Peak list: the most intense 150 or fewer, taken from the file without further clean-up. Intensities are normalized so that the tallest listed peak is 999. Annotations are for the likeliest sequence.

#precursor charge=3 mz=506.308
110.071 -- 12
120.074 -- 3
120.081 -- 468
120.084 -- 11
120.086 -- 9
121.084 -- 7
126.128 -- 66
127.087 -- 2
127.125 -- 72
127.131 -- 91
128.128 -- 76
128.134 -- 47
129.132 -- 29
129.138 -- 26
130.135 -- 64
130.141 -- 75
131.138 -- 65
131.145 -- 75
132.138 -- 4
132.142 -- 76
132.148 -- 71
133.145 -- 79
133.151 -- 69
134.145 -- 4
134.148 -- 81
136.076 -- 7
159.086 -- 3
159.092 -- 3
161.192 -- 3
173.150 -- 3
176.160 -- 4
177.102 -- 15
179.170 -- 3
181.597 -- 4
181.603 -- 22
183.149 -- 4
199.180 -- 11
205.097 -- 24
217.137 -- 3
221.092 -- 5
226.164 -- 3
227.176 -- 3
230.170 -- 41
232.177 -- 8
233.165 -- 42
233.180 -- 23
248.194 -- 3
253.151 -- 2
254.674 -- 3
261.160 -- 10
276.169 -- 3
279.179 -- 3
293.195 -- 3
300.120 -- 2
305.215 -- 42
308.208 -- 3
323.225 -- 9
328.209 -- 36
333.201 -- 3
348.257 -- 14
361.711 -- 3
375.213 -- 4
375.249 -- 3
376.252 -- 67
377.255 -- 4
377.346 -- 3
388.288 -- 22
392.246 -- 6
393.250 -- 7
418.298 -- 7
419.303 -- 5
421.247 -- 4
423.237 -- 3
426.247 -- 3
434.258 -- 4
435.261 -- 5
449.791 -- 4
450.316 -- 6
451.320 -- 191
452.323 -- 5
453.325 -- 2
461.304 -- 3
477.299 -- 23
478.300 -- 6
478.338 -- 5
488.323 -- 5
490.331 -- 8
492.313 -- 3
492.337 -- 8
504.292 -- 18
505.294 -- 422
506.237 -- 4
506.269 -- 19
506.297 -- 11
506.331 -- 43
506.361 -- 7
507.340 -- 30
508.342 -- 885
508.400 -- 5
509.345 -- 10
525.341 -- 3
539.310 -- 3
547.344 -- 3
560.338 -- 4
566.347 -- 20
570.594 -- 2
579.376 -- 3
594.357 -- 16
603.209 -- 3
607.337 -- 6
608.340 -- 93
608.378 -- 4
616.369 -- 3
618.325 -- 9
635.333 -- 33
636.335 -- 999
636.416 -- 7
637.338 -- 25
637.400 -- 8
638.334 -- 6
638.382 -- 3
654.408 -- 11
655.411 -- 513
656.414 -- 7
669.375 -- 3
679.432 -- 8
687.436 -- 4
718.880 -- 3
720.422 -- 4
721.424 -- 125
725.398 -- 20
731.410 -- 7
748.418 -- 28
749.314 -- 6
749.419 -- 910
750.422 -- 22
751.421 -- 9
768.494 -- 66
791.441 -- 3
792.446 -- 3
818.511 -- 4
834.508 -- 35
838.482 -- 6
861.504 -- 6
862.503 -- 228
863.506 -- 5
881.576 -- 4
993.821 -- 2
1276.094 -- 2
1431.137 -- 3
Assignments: F immonium (120.081), F immonium+i (121.084), reporter ion (126.128), reporter ion (127.125), reporter ion (127.131), reporter ion (128.128), reporter ion (128.134), reporter ion (129.132), reporter ion (129.138), reporter ion (130.135), reporter ion (130.141), reporter ion (131.138), reporter ion (131.145), reporter ion (132.138), reporter ion (132.142), reporter ion (132.148), reporter ion (133.145), reporter ion (133.151), reporter ion (134.145), reporter ion (134.148), int. FG-CO (177.102), int. LL-CO (199.180), int. FG (205.097), y1(2+) (226.164), int. LL (227.176), int. LF-CO (233.165), y2(2+) (254.674), int. LF (261.160), tag ion (305.215), y3(2+) (328.209), a1 (348.257), b1 (376.252), b1+i (377.255), y1 (451.320), y1+i (452.323), y1+2i (453.325), a2 (477.299), a2+i (478.300), y2-H2O (490.331), y2 (508.342), y2+i (509.345), a3 (608.340), b3-H2O (618.325), b3 (636.335), b3+i (637.338), y3-H2O (637.400), y3-NH3 (638.382), y3 (655.411), y3+i (656.414), a4 (721.424), b4-H2O (731.410), b4 (749.419), b4+i (750.422), b4+2i (751.421), y4 (768.494), a5 (834.508), b5 (862.503), b5+i (863.506), y5 (881.576)
Peptide call: [+304.2071]-AEMLLFGK[+304.2071]
Assignment confidence: confident
PTMs: a TMTpro tag on the N-terminus and a TMTpro tag on K8
Monoisotopic mass: 1515.8980 Da
Explained intensity: 84%
Backbone bonds with an ion: 6 of 7
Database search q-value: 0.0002
Neutral mass: 1515.902 Da
Cleavage: one end was not made by the enzyme
Residues whose order the peaks leave open: E2-M3

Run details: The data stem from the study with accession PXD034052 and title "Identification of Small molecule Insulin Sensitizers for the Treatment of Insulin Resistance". Taxonomy: Mus musculus. Reduction, alkylation, SP3 cleanup, trypsin/Lys-C digestion, TMTpro-16plex labelling, pooling, basic pH reverse-phase fractionation (24 fractions, 12 analysed), stage-tip desalting, LC-MS/MS on Orbitrap Eclipse. Sample conditions: multiplex: pooled TMTpro-16plex channels of mixed experimental conditions. Proteolysis: trypsin. Acquisition: HCD on Orbitrap Eclipse.